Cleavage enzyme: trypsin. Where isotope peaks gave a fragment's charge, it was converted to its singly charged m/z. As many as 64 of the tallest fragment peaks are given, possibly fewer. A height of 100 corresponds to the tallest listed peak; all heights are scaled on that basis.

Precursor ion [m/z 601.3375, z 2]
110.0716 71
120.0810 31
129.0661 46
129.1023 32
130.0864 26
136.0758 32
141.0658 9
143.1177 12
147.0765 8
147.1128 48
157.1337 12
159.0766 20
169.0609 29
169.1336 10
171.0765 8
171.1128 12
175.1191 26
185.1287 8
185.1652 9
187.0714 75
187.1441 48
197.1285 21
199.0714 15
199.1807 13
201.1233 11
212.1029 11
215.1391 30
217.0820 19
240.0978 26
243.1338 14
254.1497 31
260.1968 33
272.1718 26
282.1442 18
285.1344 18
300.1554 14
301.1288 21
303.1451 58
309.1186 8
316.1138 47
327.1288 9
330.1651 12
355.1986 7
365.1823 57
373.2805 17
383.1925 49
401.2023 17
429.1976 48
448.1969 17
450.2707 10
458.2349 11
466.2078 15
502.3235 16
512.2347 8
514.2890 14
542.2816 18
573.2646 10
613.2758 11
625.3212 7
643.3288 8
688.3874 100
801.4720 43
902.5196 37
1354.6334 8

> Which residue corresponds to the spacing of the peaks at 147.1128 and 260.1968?
The gap is 113.0840, which matches leucine or isoleucine (L/I), residue mass 113.0841.

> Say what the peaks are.
y1 +K (147.1128) | y2 +I (260.1968) | y3 +L (373.2805) | y4 +E (502.3235) | y6 +GE (688.3874) | y7 +L (801.4720) | y8 +T (902.5196) | b2 +EG (187.0714) | b3 +L (300.1554) | b4 +T (401.2023) | b5 +L (514.2890) | y1-H2O (129.1023) | y1-NH3 (130.0864) | b2-H2O (169.0609) | b3-H2O (282.1442) | b4-H2O (383.1925) | a2 (159.0766) | int. GEE (316.1138) | int. LGEE (429.1976)

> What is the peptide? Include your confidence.
EGLTLGEELIK, probability 0.99

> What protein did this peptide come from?
Trifunctional purine biosynthetic protein adenosine-3 (LOC118268814, A0A9R0F2U1, Spodoptera frugiperda), residues 1018 to 1028 (not unique: other genes encoding it, 3).